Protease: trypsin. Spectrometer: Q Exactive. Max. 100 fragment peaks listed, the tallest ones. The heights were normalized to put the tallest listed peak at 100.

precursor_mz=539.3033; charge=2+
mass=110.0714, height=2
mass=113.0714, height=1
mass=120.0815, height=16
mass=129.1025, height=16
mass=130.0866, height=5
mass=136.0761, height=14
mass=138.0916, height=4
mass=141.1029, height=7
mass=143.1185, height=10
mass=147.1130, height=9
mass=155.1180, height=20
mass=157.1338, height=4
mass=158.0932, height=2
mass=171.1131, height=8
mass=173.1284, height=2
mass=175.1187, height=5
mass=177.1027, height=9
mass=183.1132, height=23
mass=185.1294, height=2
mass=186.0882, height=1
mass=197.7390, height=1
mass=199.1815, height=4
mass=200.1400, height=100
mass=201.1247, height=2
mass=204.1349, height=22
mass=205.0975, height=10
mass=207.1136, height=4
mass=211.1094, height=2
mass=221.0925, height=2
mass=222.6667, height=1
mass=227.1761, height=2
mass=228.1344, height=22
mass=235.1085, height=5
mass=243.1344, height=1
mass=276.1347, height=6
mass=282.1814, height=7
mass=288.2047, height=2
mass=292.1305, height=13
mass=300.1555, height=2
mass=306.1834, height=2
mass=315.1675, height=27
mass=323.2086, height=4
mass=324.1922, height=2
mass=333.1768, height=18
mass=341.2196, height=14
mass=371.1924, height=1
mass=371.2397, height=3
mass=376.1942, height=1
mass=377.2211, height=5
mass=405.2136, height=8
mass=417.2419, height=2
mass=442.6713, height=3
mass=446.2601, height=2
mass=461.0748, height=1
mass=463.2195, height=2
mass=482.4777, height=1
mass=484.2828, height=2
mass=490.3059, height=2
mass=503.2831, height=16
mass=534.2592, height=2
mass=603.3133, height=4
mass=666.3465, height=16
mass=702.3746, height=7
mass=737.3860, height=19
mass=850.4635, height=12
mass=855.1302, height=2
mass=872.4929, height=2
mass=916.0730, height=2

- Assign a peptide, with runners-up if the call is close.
  NLLAYGIEGK
Reliability: firm

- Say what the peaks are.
  129.1025 (y1-H2O); 130.0866 (y1-NH3); 136.0761 (Y immonium); 143.1185 (int. GI-CO); 147.1130 (y1); 157.1338 (int. LA-CO); 171.1131 (int. GI); 185.1294 (int. LA); 199.1815 (int. LL-CO); 200.1400 (a2); 204.1349 (y2); 207.1136 (int. AY-CO); 211.1094 (b2-NH3); 221.0925 (int. YG); 227.1761 (int. LL); 228.1344 (b2); 235.1085 (int. AY); 243.1344 (int. IE); 292.1305 (int. AYG); 300.1555 (int. GIE); 315.1675 (y3-H2O); 323.2086 (b3-H2O); 324.1922 (b3-NH3); 333.1768 (y3); 341.2196 (b3); 405.2136 (int. LAYG); 446.2601 (y4); 463.2195 (int. YGIE); 503.2831 (y5); 666.3465 (y6); 737.3860 (y7); 850.4635 (y8)

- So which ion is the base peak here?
  The ion at m/z 200.1400 is a2, corresponding to the first 2 residues (NL), charge 1+, minus CO.

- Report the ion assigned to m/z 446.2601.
  Ion: y4. m/z: 446.2601. Corresponds to the last 4 residues (IEGK), charge 1+.